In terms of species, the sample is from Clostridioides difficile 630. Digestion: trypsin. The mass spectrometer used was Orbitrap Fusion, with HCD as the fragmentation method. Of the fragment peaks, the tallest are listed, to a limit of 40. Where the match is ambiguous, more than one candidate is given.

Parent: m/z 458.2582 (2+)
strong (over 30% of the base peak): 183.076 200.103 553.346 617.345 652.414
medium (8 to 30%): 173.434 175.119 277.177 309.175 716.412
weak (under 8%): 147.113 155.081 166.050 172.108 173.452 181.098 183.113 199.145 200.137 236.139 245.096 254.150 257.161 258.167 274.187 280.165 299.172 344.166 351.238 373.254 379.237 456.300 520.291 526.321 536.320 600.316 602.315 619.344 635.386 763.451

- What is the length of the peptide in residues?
  8 residues in total.

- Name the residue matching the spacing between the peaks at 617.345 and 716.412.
  Between the peaks lies a gap of 99.067, matching valine (V), for which the residue mass is 99.068.

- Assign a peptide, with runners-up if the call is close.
  AQVPM(ox)VVR
Certainty: 0.99
Other contenders: none found

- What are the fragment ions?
  - 172.108: a2
- 175.119: y1
- 183.076: b2-NH3
- 199.145: int(VV)
- 200.103: b2
- 245.096: int(PM(ox))
- 257.161: y2-NH3
- 274.187: y2
- 277.177: y5-CH4SO++
- 299.172: b3
- 309.175: y5++
- 344.166: int(VPM(ox))
- 373.254: y3
- 520.291: y4
- 553.346: y5-CH4SO
- 600.316: y5-NH3
- 617.345: y5
- 652.414: y6-CH4SO
- 716.412: y6

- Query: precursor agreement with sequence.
  The theoretical m/z is 458.2577, which gives an error of +1.2 ppm.

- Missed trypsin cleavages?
  There are none.

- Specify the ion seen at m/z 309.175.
  m/z 309.175: y5++, the last 5 residues (PMVVR), charge 2+.